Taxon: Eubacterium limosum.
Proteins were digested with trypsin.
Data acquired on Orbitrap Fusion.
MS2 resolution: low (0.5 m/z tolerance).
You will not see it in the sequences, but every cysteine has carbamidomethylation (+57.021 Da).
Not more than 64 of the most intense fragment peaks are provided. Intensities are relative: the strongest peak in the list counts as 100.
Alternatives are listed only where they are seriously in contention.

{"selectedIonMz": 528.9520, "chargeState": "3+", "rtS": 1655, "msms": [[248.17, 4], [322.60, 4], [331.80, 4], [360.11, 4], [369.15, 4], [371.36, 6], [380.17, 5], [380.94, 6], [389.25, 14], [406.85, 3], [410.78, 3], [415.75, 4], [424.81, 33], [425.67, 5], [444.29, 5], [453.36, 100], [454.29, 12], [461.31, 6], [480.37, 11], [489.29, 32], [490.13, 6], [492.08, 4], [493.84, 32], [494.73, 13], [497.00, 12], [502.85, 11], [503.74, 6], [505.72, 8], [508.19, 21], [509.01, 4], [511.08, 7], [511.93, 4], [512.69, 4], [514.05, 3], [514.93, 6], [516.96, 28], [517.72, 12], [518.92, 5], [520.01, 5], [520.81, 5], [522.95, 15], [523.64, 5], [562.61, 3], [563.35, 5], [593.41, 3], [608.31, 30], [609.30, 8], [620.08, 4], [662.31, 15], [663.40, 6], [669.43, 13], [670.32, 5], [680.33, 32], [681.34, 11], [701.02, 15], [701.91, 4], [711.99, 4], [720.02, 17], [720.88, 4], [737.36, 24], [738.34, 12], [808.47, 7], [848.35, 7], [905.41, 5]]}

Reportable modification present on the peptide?
No, there is none to report.

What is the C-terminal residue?
Lysine, symbol K.

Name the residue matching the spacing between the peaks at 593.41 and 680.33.
That is a gap of 86.92, so it matches serine (S) (residue mass 87.03).

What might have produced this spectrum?
ALHGLTSPAEFNVTK [99%]

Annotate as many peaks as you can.
ion	m/z
y2	248.17
b8^2+	389.25
b9^2+	424.81
y8^2+	453.36
y4	461.31
b10-H2O^2+	480.37
b10^2+	489.29
y9^2+	497.00
precursor-H2O^3+	522.95
b6	593.41
y5	608.31
y5 isotope	609.30
b7-H2O	662.31
b7-H2O isotope	663.40
b13^2+	669.43
b7	680.33
b7 isotope	681.34
y13^2+	701.02
b14^2+	720.02
y6	737.36
y6 isotope	738.34
y7	808.47
b9	848.35
y8	905.41